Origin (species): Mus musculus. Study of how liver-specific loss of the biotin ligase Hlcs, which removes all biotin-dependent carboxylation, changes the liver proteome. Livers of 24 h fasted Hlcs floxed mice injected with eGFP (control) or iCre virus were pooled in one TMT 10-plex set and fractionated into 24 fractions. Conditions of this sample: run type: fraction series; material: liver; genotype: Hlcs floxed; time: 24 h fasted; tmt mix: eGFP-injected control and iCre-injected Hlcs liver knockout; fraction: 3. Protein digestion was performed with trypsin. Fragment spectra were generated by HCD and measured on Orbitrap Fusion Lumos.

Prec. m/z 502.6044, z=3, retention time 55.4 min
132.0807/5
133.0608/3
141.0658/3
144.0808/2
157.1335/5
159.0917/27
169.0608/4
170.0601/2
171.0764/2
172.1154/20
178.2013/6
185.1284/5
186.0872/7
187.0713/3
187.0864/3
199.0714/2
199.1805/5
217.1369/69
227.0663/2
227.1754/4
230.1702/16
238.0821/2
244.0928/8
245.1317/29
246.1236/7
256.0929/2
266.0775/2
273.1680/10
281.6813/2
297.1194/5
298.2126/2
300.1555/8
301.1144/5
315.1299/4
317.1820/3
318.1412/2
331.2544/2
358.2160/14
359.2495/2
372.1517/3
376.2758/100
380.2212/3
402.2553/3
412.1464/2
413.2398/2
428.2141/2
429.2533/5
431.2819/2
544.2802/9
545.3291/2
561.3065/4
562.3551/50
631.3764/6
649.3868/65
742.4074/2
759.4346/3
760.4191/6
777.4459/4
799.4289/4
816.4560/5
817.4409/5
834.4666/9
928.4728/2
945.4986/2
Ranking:
- MLLADQGQSWK(+229.16) [confident, 99%]
Modified residues: a TMT 6/10/11-plex tag on K11
Molecular formula: C64[13C]4H109N16[15N]O19S
Theoretical neutral mass: 1504.7911 Da
Explained intensity: 84%
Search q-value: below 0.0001
Stretches of unproven order: M1-L2
Ions assigned: y1 at 376.2758; y2 at 562.3551; y2^2+ at 281.6813; y3 at 649.3868; y4 at 777.4459; y5 at 834.4666; b2 at 245.1317; b3 at 358.2160; b4 at 429.2533; b5 at 544.2802; y1-17 at 359.2495; y2-17 at 545.3291; y2-17^2+ at 273.1680; y3-18 at 631.3764; y4-18 at 759.4346; y4-17 at 760.4191; y4-18^2+ at 380.2212; y5-18 at 816.4560; y5-17 at 817.4409; y6-17 at 945.4986; a2 at 217.1369; internal-LA-28 at 157.1335; internal-LA at 185.1284; internal-QG at 186.0872; internal-AD at 187.0713; internal-LL-28 at 199.1805; internal-LL at 227.1754; internal-DQ at 244.0928; internal-LLA at 298.2126; internal-LAD at 300.1555; internal-DQG at 301.1144; internal-ADQ at 315.1299; internal-ADQG at 372.1517; internal-LLAD at 413.2398; internal-LADQ at 428.2141; immonium W at 159.0917; whole tag at 230.1702